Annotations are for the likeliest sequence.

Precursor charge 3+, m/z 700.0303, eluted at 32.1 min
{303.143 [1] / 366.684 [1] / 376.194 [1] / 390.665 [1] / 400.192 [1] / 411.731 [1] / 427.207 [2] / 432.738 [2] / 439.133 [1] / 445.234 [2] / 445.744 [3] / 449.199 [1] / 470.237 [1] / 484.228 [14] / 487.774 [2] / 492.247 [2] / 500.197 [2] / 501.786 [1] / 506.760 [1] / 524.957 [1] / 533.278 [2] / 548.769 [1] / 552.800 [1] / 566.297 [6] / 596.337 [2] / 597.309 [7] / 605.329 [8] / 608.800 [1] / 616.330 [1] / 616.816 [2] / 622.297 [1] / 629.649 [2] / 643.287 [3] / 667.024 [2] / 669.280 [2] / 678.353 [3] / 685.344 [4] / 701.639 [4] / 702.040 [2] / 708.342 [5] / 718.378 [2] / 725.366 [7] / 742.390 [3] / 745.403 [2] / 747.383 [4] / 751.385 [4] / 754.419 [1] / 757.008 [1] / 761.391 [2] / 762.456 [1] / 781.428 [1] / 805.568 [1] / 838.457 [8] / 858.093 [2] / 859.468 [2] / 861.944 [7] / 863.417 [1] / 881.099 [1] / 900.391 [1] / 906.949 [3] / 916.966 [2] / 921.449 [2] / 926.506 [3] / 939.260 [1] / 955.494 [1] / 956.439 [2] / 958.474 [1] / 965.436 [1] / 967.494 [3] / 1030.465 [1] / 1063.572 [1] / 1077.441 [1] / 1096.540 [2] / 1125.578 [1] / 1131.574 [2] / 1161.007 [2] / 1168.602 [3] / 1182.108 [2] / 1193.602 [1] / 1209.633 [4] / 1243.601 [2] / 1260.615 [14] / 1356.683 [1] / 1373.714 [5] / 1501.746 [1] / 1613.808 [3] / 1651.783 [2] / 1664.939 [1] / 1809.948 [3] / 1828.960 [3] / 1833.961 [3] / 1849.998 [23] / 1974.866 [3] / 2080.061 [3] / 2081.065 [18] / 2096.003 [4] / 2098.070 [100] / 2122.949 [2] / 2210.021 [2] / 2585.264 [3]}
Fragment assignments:
mz,ion
427.207,y3
484.228,y4
597.309,y5
725.366,y6
838.457,y7
967.494,y8
1096.540,y9
548.769,y9++
1209.633,y10
1356.683,y11
747.383,y12++
492.247,b4
605.329,b5
742.390,b6
445.234,b7++
1131.574,b9
566.297,b9++
1260.615,b10
1373.714,b11
1501.746,b12
751.385,b12++
708.342,y6-NH3
916.966,y15-NH3++
1243.601,b10-NH3
622.297,b10-NH3++
678.353,b11-H2O++
2098.070,prec
Interpretation: TFKDLHFLEELQLGHN[Deamidated]R (confidence 95%)
Monoisotopic mass: 2097.0643 Da | Share of listed intensity explained: 55% | Backbone bonds with an ion: 11 of 16 | Protein: Insulin-like growth factor-binding protein complex acid labile subunit (IGFALS, P35858) | Location: 309-325 | Taxon: Homo sapiens | Observed mass: 2097.069 Da

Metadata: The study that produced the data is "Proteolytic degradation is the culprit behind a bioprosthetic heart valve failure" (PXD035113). The sample was prepared from Homo sapiens. Digest: trypsin. Spectra were acquired on maXis.